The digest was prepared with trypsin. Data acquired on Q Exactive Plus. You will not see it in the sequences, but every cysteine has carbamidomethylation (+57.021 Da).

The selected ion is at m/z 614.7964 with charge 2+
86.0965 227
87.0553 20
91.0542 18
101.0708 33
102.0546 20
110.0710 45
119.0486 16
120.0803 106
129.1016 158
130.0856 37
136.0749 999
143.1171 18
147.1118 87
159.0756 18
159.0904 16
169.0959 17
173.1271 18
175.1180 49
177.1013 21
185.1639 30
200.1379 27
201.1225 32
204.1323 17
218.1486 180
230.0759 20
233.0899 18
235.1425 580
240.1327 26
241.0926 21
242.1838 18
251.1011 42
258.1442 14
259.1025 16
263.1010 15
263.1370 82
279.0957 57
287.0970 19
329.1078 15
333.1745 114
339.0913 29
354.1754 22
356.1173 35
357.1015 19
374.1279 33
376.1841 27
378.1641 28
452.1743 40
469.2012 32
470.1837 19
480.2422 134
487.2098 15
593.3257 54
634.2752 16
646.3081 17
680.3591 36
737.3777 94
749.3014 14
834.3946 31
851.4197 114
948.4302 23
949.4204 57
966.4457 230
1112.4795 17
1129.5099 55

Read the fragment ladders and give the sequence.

Precursor m/z 614.7964, charge 2+, neutral mass 1227.578 Da.

y series from the C-terminal end, starting value H2O + H+ (19.018):
y1 147.1118: +128.0940 = K
y2 218.1486: +71.0368 = A
y3 333.1745: +115.0259 = D
y4 480.2422: +147.0677 = F
y5 593.3257: +113.0835 = L/I
y6 680.3591: +87.0334 = S
y7 737.3777: +57.0186 = G
y8 851.4197: +114.0420 = N
y9 966.4457: +115.0260 = D
y10 1129.5099: +163.0642 = Y
MH+ exceeds the last y ion by 99.08, corresponding to V

Here is the b series, read from the N-terminus and starting from a proton (1.007):
b2 263.1370: +262.1297 = a mass that would fit V + Y
b3 378.1641: +115.0271 = D

This spectrum was matched to VYDNGSLFDAK, which has a computed mass of 1227.577 Da. The masses do not tell L from I, so that choice is not read from the ladders.

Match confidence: 0.99
Assigned peaks:
147.11 → y1
218.15 → y2
333.17 → y3
480.24 → y4
593.33 → y5
680.36 → y6
737.38 → y7
851.42 → y8
966.45 → y9
1129.51 → y10
263.14 → b2
378.16 → b3
129.10 → y1-H2O
130.09 → y1-NH3
200.14 → y2-H2O
201.12 → y2-NH3
834.39 → y8-NH3
948.43 → y9-H2O
949.42 → y9-NH3
1112.48 → y10-NH3
235.14 → a2
230.08 → DN internal
240.13 → GSL-H2O internal
241.09 → NGS-H2O internal
251.10 → YD-CO internal
258.14 → GSL internal
259.10 → NGS internal
263.10 → FD internal
279.10 → YD internal
287.10 → DNG internal
374.13 → DNGS internal
376.18 → LFD internal
86.10 → L/I immonium
87.06 → N immonium
120.08 → F immonium
136.07 → Y immonium